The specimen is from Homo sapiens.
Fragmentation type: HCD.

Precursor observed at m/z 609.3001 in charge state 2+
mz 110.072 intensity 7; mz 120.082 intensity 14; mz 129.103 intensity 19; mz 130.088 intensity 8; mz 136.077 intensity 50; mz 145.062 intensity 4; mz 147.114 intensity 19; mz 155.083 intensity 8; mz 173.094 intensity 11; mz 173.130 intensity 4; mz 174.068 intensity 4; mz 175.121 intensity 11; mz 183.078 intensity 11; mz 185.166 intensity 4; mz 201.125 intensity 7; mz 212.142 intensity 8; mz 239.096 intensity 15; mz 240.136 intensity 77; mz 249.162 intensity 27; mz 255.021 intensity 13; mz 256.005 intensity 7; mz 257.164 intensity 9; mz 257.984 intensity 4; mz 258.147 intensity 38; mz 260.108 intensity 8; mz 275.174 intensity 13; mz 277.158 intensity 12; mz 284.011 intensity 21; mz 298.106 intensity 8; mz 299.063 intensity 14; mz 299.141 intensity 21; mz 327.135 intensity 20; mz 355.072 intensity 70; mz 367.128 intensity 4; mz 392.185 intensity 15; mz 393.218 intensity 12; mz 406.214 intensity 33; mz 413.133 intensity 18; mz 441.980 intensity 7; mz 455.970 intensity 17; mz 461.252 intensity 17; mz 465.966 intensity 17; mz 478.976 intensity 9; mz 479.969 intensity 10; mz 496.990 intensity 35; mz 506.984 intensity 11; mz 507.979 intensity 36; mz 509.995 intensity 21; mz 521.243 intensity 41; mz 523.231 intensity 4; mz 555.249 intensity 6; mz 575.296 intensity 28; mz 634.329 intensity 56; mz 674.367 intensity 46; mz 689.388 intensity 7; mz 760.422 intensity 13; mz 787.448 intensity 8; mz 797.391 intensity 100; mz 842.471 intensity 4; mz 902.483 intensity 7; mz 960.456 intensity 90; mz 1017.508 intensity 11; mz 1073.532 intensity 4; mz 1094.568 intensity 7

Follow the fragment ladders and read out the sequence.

For the precursor at m/z 609.3001 in charge state 2+, the neutral mass is 1216.586 Da.

y ladder, starting at 19.018 for water plus a proton, read from the C-terminus:
y1 147.114: +128.096 = K
y2 275.174: +128.060 = Q
y3 406.214: +131.040 = M
y4 521.243: +115.029 = D
y5 634.329: +113.086 = L/I
y6 797.391: +163.062 = Y
y7 960.456: +163.065 = Y
y8 1073.532: +113.076 = L/I
From the final y ion to the whole peptide (MH+): 144.06 = possibly G + S

b series, reading in from the N-terminus, initial value a proton (1.007):
b2 145.062: +144.055 = possibly G + S
b3 258.147: +113.085 = L/I

So far the sequence reads <gap 144.055>LYYLDMQK, with masses in place of the unread parts. Read L as L or I.

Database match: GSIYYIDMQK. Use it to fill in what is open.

The gap of 144.055 is GS, calculated 144.053.
Whole peptide: calculated 1216.580 Da, measured 1216.586.

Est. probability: 0.99
Fragment assignments:
* 797.39 = y6
* 960.46 = y7
* 240.14 = b3-H2O
* 634.33 = y5
* 136.08 = imm(Y)
* 521.24 = y4
* 258.15 = b3
* 406.21 = y3
* 249.16 = internal IY-CO
* 299.14 = internal YY-CO
* 327.14 = internal YY
* 129.10 = y1-H2O
* 147.11 = y1
* 392.19 = internal YID
* 275.17 = y2
* 277.16 = internal IY
* 257.16 = y2-H2O
* 130.09 = y1-NH3
* 260.11 = internal MQ
* 201.13 = internal SI
* 555.25 = internal YYID
* 173.13 = internal SI-CO
* 1073.53 = y8
* 145.06 = b2